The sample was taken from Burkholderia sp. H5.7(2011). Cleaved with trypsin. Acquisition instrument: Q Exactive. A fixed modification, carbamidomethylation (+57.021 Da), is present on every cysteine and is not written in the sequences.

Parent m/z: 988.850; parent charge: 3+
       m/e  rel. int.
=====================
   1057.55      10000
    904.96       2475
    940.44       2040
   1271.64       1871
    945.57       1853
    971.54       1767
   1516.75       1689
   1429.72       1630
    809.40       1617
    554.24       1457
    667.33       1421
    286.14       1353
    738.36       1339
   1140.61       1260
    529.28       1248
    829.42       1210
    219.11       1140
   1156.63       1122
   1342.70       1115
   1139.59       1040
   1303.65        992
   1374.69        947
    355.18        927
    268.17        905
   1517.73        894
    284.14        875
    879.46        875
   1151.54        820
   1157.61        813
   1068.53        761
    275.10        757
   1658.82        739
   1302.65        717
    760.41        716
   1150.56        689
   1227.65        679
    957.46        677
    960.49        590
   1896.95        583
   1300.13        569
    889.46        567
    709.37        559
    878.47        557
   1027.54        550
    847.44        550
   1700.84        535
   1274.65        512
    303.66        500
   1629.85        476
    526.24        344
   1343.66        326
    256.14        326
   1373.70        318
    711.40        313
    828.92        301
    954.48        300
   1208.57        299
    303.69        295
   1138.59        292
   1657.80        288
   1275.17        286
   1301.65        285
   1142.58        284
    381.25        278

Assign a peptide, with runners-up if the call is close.
DVAMHIAAMKPVALSSADVPAELIETER 99%

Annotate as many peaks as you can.
760.41	y6
889.46	y7
960.49	y8
1057.55	y9
529.28	y9^2+
1156.63	y10
1271.64	y11
1342.70	y12
1429.72	y13
1516.75	y14
1629.85	y15
1700.84	y16
1896.95	y18
1274.65	y24^2+
286.14	b3
554.24	b5
667.33	b6
738.36	b7
809.40	b8
940.44	b9
1068.53	b10
847.44	b17^2+
904.96	b18^2+
954.48	b19^2+
1139.59	y10-NH3
1140.61	y22-H2O^2+
526.24	a5
268.17	internal PVA
381.25	internal PVAL

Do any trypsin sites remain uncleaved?
None present.

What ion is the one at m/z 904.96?
m/z 904.96 is identified as b18^2+, representing the first 18 residues (DVAMHIAAMKPVALSSAD), charge 2+.